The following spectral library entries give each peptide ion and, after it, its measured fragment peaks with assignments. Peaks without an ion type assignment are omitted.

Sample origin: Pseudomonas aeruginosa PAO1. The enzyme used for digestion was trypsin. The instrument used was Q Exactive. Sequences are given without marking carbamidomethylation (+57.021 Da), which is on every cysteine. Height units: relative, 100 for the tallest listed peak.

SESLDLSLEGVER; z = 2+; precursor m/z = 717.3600
173.128 26 int(SL-CO)
175.119 36 y1
189.087 42 a2
201.123 33 int(SL)
217.081 81 b2
286.102 68 b3-H2O
304.113 44 b3
304.162 11 y2
316.150 45 int(SLD)
460.250 43 y4
589.292 39 y5
702.376 41 y6
789.408 100 y7
1017.518 79 y9
Estimated confidence: 0.99

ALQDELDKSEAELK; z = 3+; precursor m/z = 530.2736
157.133 100 a2
185.128 26 b2
260.196 39 y2
460.278 8 y4
638.814 23 y11++
676.349 24 y6
702.843 22 y12++
804.441 8 y7
919.465 8 y8
Estimated confidence: 0.99

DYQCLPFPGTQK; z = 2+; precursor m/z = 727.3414
217.134 6 int(PF-CO)
230.114 3 int(TQ)
245.128 3 int(PF)
246.127 6 int(CL-CO)
251.102 49 a2
256.128 4 int(PGT)
258.144 3 y2-NH3
274.121 4 int(CL)
275.171 4 y2
279.097 15 b2
289.096 7 int(QC)
292.129 5 int(YQ)
376.219 5 y3
384.187 9 int(PGTQ)
389.146 9 b3-H2O
407.156 17 b3
433.242 5 y4
512.283 14 y5-H2O
530.292 100 y5
567.185 11 b4
579.290 4 y10-H2O++
677.358 9 y6
756.402 5 y7-H2O
774.413 58 y7
887.496 11 y8
1047.526 11 y9
Estimated confidence: 0.99

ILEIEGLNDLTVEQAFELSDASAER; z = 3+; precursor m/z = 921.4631
175.118 34 y1
197.128 12 int(LT-H2O)
199.180 20 a2
201.123 16 int(TV)
215.139 10 int(LT)
227.175 52 b2
229.118 11 int(DL)
243.134 17 int(LE)
277.119 18 int(FE)
356.219 60 b3
375.200 11 y3
533.268 83 y5
648.298 42 y6
735.326 100 y7
768.444 13 b7
848.407 56 y8
977.452 44 y9
1124.521 62 y10
1195.566 45 y11
Estimated confidence: 0.99

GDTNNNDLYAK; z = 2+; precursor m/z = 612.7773
216.097 8 int(TN)
218.150 100 y2
229.093 9 int(NN)
274.103 8 b3
343.162 10 int(NDL)
381.212 74 y3
494.298 32 y4
609.320 17 y5
723.360 31 y6
837.409 51 y7
Estimated confidence: 0.99

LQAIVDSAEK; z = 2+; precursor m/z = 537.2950
157.133 6 int(AI-CO)
172.108 3 int(QA-CO)
185.128 8 int(AI)
200.102 5 int(QA)
214.154 5 a2
225.123 31 b2-NH3
242.149 73 b2
256.092 6 int(DSA-H2O)
258.144 15 y2-H2O
274.103 5 int(DSA)
276.155 14 y2
284.123 4 int(VDS-H2O)
288.118 3 int(SAE)
296.159 8 b3-NH3
302.134 4 int(VDS)
313.186 33 b3
347.192 14 y3
373.171 3 int(VDSA)
399.223 3 int(AIVD)
403.143 6 int(DSAE)
434.224 37 y4
471.748 19 y9-H2O++
531.241 4 y5-H2O
549.251 33 y5
648.318 48 y6
761.403 33 y7
814.427 3 y8-H2O
832.439 100 y8
943.470 20 y9-NH3
Estimated confidence: 0.99